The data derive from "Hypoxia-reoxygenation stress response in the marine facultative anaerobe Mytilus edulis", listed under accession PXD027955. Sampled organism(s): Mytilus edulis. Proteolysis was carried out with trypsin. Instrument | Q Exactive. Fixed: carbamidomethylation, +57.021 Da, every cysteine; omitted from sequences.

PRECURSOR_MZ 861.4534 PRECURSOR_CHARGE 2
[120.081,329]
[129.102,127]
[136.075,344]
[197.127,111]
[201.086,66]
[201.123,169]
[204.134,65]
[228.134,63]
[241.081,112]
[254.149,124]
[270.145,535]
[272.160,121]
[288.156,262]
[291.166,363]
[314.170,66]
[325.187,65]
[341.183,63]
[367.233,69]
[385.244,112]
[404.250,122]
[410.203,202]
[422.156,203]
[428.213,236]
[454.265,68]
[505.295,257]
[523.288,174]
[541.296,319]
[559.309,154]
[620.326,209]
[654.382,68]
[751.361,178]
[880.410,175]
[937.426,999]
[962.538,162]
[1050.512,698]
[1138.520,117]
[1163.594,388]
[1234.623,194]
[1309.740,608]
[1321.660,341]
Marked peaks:
y1-H2O	129.102
internal SL	201.123
y2	204.134
internal LSA-H2O	254.149
b3-H2O	270.145
internal LSA	272.160
b3	288.156
y3	291.166
internal LLSA	385.244
y4	404.250
y5	505.295
b6-H2O	541.296
b6	559.309
y6	620.326
b7-H2O	654.382
y7	751.361
y8	880.410
y9	937.426
y10	1050.512
y11	1163.594
y12	1234.623
y13	1321.660
Possible sequences:
* SSLLSAILGEMDTISGK - 99%
Elemental formula: C73H128N18O27S
Calculated monoisotopic mass: 1720.8917 Da
Mass error: +0.3 ppm
Matched intensity: 66%
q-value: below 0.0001
Precursor neutral mass: 1720.892 Da
Residues whose order the peaks leave open: S1-L3, G16-K17